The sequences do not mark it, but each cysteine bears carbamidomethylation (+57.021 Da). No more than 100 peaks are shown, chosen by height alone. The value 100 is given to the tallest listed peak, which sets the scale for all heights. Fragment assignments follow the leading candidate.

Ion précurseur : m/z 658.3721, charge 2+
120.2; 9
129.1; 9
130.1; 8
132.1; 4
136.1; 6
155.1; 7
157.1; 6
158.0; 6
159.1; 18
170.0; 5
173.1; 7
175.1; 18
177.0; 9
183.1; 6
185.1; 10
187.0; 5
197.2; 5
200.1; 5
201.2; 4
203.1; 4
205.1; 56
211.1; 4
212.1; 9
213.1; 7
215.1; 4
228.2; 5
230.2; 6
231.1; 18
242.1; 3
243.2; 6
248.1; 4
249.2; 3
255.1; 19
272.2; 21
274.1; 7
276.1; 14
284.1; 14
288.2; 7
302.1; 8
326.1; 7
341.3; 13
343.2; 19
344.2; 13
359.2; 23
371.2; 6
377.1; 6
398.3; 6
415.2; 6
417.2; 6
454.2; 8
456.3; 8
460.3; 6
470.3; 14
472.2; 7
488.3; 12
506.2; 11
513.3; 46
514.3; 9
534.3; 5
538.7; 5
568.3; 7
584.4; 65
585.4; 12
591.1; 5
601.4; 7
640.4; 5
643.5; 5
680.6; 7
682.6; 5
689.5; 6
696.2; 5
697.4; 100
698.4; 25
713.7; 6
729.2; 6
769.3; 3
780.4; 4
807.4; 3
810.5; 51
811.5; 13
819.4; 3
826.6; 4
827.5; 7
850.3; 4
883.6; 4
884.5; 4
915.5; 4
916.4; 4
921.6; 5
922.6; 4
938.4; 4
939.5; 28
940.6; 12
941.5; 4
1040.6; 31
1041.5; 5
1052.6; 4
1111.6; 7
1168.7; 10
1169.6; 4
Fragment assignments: 175.1 [y1 +R]; 272.2 [y2 +P]; 343.2 [y3 +A]; 456.3 [y4 +L]; 513.3 [y5 +G]; 584.4 [y6 +A]; 697.4 [y7 +L]; 810.5 [y8 +I]; 939.5 [y9 +E]; 470.3 [y9++]; 1040.6 [y10 +T]; 1111.6 [y11 +A]; 1168.7 [y12 +G]; 205.1 [b2 +FG]; 276.1 [b3 +A]; 377.1 [b4 +T]; 506.2 [b5 +E]; 157.1 [y1-H2O]; 255.1 [y2-NH3]; 326.1 [y3-NH3]; 921.6 [y9-H2O]; 187.0 [b2-H2O]; 359.2 [b4-H2O]; 488.3 [b5-H2O]; 177.0 [a2]; 248.1 [a3]; 514.3 [y5 M+1]; 585.4 [y6 M+1]; 698.4 [y7 M+1]; 811.5 [y8 M+1]; 940.6 [y9 M+1]; 1041.5 [y10 M+1]; 1169.6 [y12 M+1]
Best candidate: FGATEILAGLAPR (confidence 99%)
Mods: none
Elemental formula: C60H98N16O17
Calculated mass: 1314.7296 Da
Cleavages seen: 12 of 12
Neutral mass: 1314.730 Da
Order not fixed by the main ion series: none

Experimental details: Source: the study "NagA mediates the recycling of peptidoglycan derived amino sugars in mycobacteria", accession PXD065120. Sample origin: Mycolicibacterium smegmatis. The sample: material: whole cells; medium: Middlebrook 7H9; time: mid-exponential phase (OD600 0.8); genotype: nagA deletion mutant. The digesting enzyme was trypsin. Recorded on Orbitrap Fusion. Low-resolution MS/MS; allow 0.5 m/z on fragment masses.